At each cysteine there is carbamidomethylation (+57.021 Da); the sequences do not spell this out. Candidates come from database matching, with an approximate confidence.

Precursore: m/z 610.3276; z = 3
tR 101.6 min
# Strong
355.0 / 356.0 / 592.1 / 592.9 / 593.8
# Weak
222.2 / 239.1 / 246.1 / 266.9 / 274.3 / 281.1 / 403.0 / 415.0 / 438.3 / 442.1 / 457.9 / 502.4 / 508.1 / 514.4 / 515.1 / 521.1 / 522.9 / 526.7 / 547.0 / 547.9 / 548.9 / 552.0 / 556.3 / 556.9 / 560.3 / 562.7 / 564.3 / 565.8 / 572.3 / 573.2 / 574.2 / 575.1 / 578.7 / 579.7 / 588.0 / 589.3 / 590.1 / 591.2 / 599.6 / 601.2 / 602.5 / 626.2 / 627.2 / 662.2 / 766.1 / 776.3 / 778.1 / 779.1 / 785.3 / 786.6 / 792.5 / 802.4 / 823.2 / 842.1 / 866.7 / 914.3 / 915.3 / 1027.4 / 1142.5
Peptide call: LAVDLLCELDINVDVK
Match confidence: 99%
Modifications: only the fixed ones
Chemical formula: C80H137N19O27S
Monoisotopic mass: 1827.9652 Da
Precursor error: -2.3 ppm
Share of listed intensity explained: 16%
Backbone bonds with an ion: 6 of 15
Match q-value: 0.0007
Measured neutral mass: 1827.961 Da
Residues whose order the peaks leave open: L1-C7, I11-D14
Matched peaks:
246.1	y2
457.9	b8(2+)
514.4	b9(2+)
522.9	y9(2+)
556.3	y5-18
562.7	b10-18(2+)
785.3	b7
792.5	b14(2+)
802.4	y7
842.1	b15(2+)
914.3	b8
1142.5	b10

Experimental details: The analysed material came from Pieris rapae rapae. Sample conditions: health: wild-caught adult male. The protease here was trypsin. Fragmentation: CID; instrument: Orbitrap Fusion Lumos. Fragment tolerance: 0.5 m/z.